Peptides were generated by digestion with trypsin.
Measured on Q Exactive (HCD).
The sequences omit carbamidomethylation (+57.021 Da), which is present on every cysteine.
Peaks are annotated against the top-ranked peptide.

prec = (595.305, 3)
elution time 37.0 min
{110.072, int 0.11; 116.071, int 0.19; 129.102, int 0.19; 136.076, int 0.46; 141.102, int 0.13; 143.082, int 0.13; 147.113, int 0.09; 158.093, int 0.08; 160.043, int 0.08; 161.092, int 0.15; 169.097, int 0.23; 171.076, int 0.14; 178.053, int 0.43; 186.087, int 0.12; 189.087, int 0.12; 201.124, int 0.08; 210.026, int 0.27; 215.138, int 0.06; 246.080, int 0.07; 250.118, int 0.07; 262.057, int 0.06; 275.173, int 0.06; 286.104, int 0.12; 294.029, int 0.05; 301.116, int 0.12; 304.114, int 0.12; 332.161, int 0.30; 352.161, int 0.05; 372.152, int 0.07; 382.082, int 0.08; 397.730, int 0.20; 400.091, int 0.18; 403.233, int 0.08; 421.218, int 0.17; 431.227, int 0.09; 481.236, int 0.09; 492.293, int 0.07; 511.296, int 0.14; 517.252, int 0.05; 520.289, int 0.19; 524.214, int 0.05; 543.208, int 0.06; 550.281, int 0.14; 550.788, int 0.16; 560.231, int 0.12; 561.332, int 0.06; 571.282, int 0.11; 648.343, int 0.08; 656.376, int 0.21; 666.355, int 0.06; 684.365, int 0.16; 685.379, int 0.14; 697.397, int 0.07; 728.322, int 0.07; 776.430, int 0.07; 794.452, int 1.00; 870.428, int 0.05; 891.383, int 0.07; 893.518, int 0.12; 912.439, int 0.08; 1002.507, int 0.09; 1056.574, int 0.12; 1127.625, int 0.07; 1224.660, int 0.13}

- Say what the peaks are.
  y1 (147.113); y2 (275.173); y4 (511.296); y6 (697.397); y7 (794.452); y7^2+ (397.730); y8 (893.518); y9 (1056.574); y10 (1127.625); y11 (1224.660); b2 (189.087); b3 (304.114); b6 (560.231); b8 (728.322); b9 (891.383); y1-H2O (129.102); y9-NH3^2+ (520.289); b2-H2O (171.076); b3-H2O (286.104); b6-NH3 (543.208); a2 (161.092); internal-AP-CO (141.102); internal-AN-CO (158.093); internal-AP (169.097); internal-AN (186.087); internal-DAN (301.116); internal-PAY (332.161); internal-DANA (372.152); internal-PSVH (421.218); internal-PAYV (431.227); internal-PSVHVQ (648.343); imm(H) (110.072); imm(Y) (136.076)

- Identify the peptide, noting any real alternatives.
  STDANAPAYVPSVHVQK
Estimated probability: 0.99

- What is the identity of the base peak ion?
  m/z 794.452 is due to y7, that is, the last 7 residues (PSVHVQK), charge 1+.